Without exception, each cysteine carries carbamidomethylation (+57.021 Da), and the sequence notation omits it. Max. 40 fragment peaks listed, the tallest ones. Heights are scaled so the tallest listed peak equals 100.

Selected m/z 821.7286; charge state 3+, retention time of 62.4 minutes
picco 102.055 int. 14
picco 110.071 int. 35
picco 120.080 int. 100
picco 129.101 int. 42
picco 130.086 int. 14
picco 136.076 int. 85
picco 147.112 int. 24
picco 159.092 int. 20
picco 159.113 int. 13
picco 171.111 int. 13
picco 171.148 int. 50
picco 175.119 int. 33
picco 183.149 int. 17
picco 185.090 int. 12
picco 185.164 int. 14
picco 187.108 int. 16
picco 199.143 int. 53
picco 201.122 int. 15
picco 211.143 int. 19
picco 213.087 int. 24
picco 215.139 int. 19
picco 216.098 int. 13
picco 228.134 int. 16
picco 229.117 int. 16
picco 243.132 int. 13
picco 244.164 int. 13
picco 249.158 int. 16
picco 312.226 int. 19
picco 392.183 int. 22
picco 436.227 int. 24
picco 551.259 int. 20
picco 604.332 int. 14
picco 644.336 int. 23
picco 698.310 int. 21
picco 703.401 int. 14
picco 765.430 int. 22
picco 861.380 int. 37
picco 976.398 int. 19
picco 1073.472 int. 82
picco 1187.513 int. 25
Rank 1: VVLYDLVCAGSVNPDYFDFNR, probability 0.99
PTMs: only the fixed ones | Chemical formula: C112H163N27O34S | Theoretical neutral mass: 2462.1576 Da | Precursor mass error: +2.6 ppm | Matched intensity: 65% | Backbone bonds with an ion: 10 of 20 | Precursor neutral mass: 2462.164 Da | Residues the ladder does not order: Y4-L6, V7-V12, Y16-F17, F19-N20
Peak annotations: 120.080 [immonium F], 136.076 [immonium Y], 159.113 [internal SV-CO], 171.148 [a2], 175.119 [y1], 185.090 [internal PD-CO], 187.108 [internal SV], 199.143 [b2], 201.122 [internal DL-CO], 213.087 [internal PD], 216.098 [internal AGS], 229.117 [internal DL], 312.226 [b3], 392.183 [internal LYD], 436.227 [y3], 551.259 [y4], 703.401 [b6], 861.380 [y6], 976.398 [y7], 1073.472 [y8], 1187.513 [y9]

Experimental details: Organism: Arabidopsis thaliana. Experimental condition: strain: Col-0; material: seedling nuclei; time: 15-day-old seedlings; medium: MS medium with 1% sucrose; extract: nuclear protein extract. The protease used was trypsin. Acquisition instrument: Q Exactive Plus.